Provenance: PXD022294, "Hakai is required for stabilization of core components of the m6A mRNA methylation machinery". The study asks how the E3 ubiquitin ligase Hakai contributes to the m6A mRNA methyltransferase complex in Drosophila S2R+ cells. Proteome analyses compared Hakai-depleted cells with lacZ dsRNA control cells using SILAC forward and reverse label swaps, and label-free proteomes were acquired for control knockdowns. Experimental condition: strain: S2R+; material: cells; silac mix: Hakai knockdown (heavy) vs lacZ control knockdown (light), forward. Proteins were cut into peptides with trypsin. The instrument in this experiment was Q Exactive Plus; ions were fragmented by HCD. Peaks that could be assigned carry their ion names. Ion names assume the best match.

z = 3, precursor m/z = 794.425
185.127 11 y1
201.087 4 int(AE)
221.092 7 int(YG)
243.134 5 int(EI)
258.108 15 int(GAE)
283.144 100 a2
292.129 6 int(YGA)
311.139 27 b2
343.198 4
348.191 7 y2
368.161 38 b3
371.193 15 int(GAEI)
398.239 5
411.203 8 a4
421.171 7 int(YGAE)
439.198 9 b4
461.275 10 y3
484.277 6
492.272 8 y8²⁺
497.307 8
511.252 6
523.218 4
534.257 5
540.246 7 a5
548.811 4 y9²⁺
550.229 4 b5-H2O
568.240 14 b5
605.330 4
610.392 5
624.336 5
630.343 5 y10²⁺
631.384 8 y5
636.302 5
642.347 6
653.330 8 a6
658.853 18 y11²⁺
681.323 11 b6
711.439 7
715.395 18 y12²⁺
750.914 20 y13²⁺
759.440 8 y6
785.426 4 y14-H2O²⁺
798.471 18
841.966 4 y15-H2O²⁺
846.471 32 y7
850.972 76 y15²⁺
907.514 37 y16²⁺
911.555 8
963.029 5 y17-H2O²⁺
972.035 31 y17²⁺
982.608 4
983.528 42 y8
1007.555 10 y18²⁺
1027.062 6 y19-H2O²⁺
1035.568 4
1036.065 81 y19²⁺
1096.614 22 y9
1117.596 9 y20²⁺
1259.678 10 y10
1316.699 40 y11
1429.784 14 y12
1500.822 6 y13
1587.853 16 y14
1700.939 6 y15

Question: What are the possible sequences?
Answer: FYGAEIISALGYLHSQGIIYR[Label:13C(6)15N(4)] (99%)

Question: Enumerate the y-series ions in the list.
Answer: y1, y2, y3, y5, y6, y7, y8, y9, y10, y11, y12, y13, y14, y15, y16, y17, y18, y19 and y20.